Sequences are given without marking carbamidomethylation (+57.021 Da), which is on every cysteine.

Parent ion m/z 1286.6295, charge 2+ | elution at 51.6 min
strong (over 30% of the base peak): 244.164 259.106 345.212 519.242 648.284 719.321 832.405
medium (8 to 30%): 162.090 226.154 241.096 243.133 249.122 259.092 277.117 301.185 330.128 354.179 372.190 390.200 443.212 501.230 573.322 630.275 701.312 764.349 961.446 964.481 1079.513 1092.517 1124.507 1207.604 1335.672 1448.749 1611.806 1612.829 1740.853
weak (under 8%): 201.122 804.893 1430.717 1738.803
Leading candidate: (+42.01)-FSLEEALEYIQKDEYVEVTPK (90%)
Mods: acetylation on the N-terminus | Formula: C118H178N24O40 | Monoisotopic mass: 2571.2632 Da | Explained intensity: 89% | Bonds covered: 15 of 20 | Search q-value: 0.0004 | Observed mass: 2571.244 Da
Peaks accounted for:
244.16  y(2)
345.21  y(3)
573.32  y(5)
1079.51  y(9)
1207.60  y(10)
1335.67  y(11)
1448.75  y(12)
1611.81  y(13)
1740.85  y(14)
277.12  b(2)
390.20  b(3)
519.24  b(4)
648.28  b(5)
719.32  b(6)
832.41  b(7)
961.45  b(8)
1124.51  b(9)
804.89  b(13)^2
226.15  y(2)-H2O
259.11  b(2)-H2O
372.19  b(3)-H2O
501.23  b(4)-H2O
630.28  b(5)-H2O
701.31  b(6)-H2O
162.09  a(1)
249.12  a(2)
201.12  SL internal
243.13  LE internal
259.09  EE internal
330.13  EEA internal
443.21  LEEA internal

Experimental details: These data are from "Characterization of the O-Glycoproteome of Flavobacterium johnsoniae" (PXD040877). The sample was taken from Flavobacterium johnsoniae UW101. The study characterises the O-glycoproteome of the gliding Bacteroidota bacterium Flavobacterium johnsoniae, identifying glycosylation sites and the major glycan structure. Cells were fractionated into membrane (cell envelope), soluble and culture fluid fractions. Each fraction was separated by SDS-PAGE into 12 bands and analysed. Recorded for this sample: strain: UW101; material: soluble fraction; extract: SDS-PAGE gel bands, trypsin digest. Digested with trypsin. For these measurements the instrument was Orbitrap Fusion Lumos.